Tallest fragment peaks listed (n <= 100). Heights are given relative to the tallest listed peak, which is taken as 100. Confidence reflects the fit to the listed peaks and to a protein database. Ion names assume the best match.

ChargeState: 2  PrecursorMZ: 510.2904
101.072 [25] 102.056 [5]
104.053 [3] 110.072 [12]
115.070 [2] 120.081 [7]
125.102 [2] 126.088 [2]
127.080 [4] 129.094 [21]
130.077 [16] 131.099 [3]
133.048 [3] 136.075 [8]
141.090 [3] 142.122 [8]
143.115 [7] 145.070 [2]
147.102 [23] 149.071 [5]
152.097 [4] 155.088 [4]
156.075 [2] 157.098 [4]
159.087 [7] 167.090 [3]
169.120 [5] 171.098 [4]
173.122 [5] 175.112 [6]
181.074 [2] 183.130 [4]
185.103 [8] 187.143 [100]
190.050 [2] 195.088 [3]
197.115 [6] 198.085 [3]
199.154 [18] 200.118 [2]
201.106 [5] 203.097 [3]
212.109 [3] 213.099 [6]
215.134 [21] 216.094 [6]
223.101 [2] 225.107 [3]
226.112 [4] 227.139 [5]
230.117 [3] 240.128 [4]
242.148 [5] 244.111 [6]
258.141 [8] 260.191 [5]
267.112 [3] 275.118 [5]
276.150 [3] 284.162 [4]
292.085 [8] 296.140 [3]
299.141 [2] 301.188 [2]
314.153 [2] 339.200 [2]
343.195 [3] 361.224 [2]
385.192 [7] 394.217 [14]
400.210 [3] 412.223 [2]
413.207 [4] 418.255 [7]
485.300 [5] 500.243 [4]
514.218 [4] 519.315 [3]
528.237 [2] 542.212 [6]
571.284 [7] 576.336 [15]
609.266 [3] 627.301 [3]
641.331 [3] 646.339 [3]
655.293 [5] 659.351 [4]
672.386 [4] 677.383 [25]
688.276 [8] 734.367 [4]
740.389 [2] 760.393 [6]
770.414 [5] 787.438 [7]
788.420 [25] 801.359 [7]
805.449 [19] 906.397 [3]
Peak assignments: 519.315 (y5), 576.336 (y6), 677.383 (y7), 339.200 (y7++), 805.449 (y8), 343.195 (b3), 760.393 (b8), 787.438 (y8-H2O), 788.420 (y8-NH3), 394.217 (y8-H2O++), 641.331 (b7-H2O), 187.143 (a2), 101.072 (immonium Q)
First choice: TLQTGTGTLK (prob. 99%)
Modifications: none | Chemical formula: C43H78N12O16 | Monoisotopic mass: 1018.5659 Da | Cleavages seen: 5 of 9 | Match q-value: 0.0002 | Observed mass: 1018.566 Da | Termini: one end was not made by the enzyme | Residues whose order the peaks leave open: T1-L2, T6-T8, L9-K10

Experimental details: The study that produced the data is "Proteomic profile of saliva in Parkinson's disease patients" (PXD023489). Origin (species): Homo sapiens. The sample: material: saliva. Protease for the digest: trypsin. Spectra from Q Exactive.